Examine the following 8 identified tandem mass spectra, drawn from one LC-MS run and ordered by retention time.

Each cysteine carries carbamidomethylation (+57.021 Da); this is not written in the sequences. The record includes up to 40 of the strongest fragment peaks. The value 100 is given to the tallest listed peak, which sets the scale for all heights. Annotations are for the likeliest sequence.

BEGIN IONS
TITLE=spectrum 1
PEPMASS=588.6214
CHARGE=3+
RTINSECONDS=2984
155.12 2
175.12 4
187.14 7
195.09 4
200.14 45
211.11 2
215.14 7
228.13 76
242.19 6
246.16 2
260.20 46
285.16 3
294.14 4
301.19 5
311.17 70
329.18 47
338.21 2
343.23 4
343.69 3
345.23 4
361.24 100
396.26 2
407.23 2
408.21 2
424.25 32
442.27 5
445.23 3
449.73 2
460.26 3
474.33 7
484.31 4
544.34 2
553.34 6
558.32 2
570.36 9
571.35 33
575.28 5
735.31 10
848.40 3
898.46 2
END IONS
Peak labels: 175.12 [y_1], 195.09 [b_2], 246.16 [y_2], 343.69 [b_6²⁺], 345.23 [y_3], 408.21 [b_7²⁺], 445.23 [b_4], 449.73 [b_8-H2O²⁺], 460.26 [y_4], 558.32 [b_5], 575.28 [y_5], 735.31 [y_6], 848.40 [y_7], 898.46 [b_8-H2O]
First choice: GHIHLQETLCDDVAR (high, 90%)
Precursor error: +0.2 ppm
Intensity explained: 9%

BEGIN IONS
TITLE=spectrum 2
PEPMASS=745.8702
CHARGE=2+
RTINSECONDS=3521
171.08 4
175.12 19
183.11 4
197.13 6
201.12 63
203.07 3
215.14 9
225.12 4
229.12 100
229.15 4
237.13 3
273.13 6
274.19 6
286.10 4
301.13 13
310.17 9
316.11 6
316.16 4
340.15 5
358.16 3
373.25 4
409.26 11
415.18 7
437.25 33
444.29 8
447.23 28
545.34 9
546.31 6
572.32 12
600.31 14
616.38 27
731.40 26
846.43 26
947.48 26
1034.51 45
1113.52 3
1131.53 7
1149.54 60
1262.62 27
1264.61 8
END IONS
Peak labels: 175.12 [y_1], 201.12 [a_2], 203.07 [internal DS], 229.12 [b_2], 274.19 [y_2], 340.15 [internal EID-H2O], 358.16 [internal EID], 373.25 [y_3], 444.29 [y_4], 545.34 [y_5], 616.38 [y_6], 731.40 [y_7], 846.43 [y_8], 947.48 [y_9], 1034.51 [y_10], 1131.53 [y_11-H2O], 1149.54 [y_11], 1262.62 [y_12]
First choice: VEIDSTDDATAVVR (very high, 99%)
Precursor error: -0.1 ppm
Intensity explained: 70%

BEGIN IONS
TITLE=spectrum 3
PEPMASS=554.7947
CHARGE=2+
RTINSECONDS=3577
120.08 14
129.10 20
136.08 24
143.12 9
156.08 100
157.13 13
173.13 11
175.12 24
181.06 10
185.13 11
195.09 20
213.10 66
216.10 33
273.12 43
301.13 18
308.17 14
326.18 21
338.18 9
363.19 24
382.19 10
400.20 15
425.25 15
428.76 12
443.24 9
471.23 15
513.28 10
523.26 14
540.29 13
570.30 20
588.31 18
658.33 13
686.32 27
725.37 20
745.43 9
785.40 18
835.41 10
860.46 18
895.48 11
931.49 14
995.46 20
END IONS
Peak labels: 120.08 [imm(F)], 157.13 [a_2], 175.12 [y_1], 185.13 [b_2], 745.43 [y_6-CH4SO], 860.46 [y_7-CH4SO], 931.49 [y_8-CH4SO]
First choice: IADQM(ox)VFLR (high, 90%)
Precursor error: +0.2 ppm
Intensity explained: 13%

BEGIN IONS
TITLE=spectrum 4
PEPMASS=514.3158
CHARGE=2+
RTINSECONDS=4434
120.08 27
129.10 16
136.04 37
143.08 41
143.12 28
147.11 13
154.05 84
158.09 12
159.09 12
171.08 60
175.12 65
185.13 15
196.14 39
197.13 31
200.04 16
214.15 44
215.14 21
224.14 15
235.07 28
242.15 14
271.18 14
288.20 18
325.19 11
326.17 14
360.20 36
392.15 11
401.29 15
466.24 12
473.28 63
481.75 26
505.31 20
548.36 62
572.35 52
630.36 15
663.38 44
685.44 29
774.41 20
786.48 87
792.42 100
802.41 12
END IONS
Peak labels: 158.09 [y_1-NH3], 175.12 [y_1], 214.15 [a_2], 224.14 [b_2-H2O], 242.15 [b_2], 325.19 [b_3-H2O], 326.17 [b_3-NH3], 360.20 [y_4], 473.28 [y_5], 505.31 [precursor-H2O²⁺], 572.35 [y_6], 685.44 [y_7], 786.48 [y_8]
First choice: QLTLVIGGAR (very high, 99%)
Precursor error: -1.5 ppm
Intensity explained: 36%
Probably mixed in: SM(ox)EDFLIR, charge 2, m/z 513.75; its peaks: 235.07 [b_2], 288.20 [y_2], 401.29 [y_3], 548.36 [y_4], 663.38 [y_5], 792.42 [y_6]

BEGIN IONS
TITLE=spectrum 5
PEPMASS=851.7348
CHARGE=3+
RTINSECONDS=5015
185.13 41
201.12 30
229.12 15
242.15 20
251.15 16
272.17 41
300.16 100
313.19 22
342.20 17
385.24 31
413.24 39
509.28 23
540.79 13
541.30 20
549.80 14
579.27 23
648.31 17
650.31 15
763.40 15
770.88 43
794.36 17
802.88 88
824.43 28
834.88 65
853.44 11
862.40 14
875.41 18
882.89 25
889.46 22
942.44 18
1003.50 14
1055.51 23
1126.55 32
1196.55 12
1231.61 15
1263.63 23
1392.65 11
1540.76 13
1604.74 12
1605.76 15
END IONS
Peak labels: 185.13 [b_2], 272.17 [y_2], 300.16 [b_3], 313.19 [internal LQA], 342.20 [internal LDI], 385.24 [a_4], 413.24 [b_4], 802.88 [y_14-CH4SO²⁺], 834.88 [y_14²⁺], 862.40 [y_7], 1196.55 [y_10-CH4SO], 1604.74 [y_14-CH4SO]
First choice: ALDILQACPPDVM(ox)NHNM(ox)ETVPR (high, 90%)
Precursor error: +0.2 ppm
Intensity explained: 47%

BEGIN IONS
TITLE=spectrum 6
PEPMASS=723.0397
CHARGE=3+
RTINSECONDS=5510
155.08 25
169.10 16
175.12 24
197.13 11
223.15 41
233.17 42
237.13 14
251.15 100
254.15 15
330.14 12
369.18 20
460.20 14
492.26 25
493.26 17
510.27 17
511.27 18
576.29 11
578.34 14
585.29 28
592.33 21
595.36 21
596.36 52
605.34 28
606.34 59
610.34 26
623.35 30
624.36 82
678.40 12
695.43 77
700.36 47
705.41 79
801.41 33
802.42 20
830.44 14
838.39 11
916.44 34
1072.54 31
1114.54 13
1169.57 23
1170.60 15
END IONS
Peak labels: 175.12 [y_1], 254.15 [internal PGV], 369.18 [internal PGVD], 576.29 [y_11-H2O²⁺], 585.29 [y_11²⁺], 700.36 [y_6], 801.41 [y_7], 830.44 [b_9], 916.44 [y_8], 1072.54 [y_10], 1169.57 [y_11]
First choice: IGVM(ox)VTAAAPAPGVDTPADLER (high, 90%)
Precursor error: -0.8 ppm
Intensity explained: 24%

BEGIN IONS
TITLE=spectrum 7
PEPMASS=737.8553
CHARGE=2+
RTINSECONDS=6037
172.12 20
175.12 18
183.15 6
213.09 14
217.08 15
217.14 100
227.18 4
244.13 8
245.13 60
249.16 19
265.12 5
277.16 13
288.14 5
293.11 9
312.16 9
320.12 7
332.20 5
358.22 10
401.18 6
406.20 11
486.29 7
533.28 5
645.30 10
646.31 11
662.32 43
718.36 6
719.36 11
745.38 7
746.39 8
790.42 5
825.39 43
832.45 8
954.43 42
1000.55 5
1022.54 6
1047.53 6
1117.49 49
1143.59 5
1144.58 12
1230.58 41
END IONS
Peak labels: 175.12 [y_1], 217.14 [a_2], 227.18 [internal IL], 245.13 [b_2], 249.16 [internal LY-CO], 265.12 [internal YE-CO], 277.16 [internal LY], 293.11 [internal YE], 358.22 [b_3], 401.18 [y_3-NH3], 406.20 [internal LYE], 645.30 [y_5-NH3], 662.32 [y_5], 825.39 [y_6], 954.43 [y_7], 1117.49 [y_8], 1230.58 [y_9]
First choice: MILYEYPFNER (very high, 99%)
Precursor error: -0.1 ppm
Intensity explained: 72%

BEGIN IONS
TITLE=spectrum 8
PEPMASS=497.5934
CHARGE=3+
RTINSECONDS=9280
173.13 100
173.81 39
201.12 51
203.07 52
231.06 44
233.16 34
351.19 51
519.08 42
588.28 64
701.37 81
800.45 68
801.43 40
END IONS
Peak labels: 173.13 [internal TV-CO], 201.12 [internal TV], 203.07 [a_2], 231.06 [b_2], 351.19 [y_5²⁺], 588.28 [y_4], 701.37 [y_5], 800.45 [y_6]
First choice: DDLFTVVLEHFR (high, 90%)
Precursor error: +1.2 ppm
Intensity explained: 77%

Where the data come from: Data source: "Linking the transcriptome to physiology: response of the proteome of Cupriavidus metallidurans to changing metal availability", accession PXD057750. Source species: Cupriavidus metallidurans CH34. Recorded for this sample: medium: Tris-buffered mineral salt medium with sodium gluconate. Digestion protease: trypsin. The mass spectrometer used was Orbitrap Exploris 480, with HCD as the fragmentation method.